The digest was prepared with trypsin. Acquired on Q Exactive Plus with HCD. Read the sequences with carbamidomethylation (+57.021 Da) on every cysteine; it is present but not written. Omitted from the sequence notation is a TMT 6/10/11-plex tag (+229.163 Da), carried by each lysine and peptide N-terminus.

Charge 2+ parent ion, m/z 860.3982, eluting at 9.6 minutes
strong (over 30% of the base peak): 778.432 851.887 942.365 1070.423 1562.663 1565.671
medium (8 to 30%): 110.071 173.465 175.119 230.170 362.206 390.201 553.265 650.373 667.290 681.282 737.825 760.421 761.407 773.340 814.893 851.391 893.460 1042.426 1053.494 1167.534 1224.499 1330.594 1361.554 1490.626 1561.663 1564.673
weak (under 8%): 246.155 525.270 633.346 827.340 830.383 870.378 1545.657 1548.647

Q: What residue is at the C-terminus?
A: Arginine (R)

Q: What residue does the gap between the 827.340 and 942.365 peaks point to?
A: The gap comes to 115.025. The residue that fits is aspartate (D), residue mass 115.027.

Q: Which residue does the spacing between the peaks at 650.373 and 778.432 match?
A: Subtraction gives 128.059, which matches the residue mass of glutamine (Q) (128.059).

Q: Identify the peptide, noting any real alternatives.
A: CYNCDQPGHLAR 99%

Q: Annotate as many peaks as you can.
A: [(175.119, "y1"), (246.155, "y2"), (650.373, "y6"), (778.432, "y7"), (893.460, "y8"), (1053.494, "y9"), (1167.534, "y10"), (1330.594, "y11"), (390.201, "b1"), (553.265, "b2"), (827.340, "b4"), (942.365, "b5"), (1070.423, "b6"), (1224.499, "b8"), (1361.554, "b9"), (681.282, "b9++"), (737.825, "b10++"), (773.340, "b11++"), (633.346, "y6-NH3"), (761.407, "y7-NH3"), (362.206, "a1"), (525.270, "a2"), (1042.426, "a6"), (851.391, "parent-H2O++"), (851.887, "parent-NH3++"), (110.071, "immonium H"), (230.170, "whole tag")]

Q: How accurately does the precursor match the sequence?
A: The expected m/z is 860.3983, making the error -0.1 ppm.

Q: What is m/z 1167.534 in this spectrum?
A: Ion y10 is the peak at m/z 1167.534: the last 10 residues (NCDQPGHLAR), charge 1+.

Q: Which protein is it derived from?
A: CCHC-type domain-containing protein (CTHT_0047210, G0S9U5, Chaetomium thermophilum), residues 41 to 52.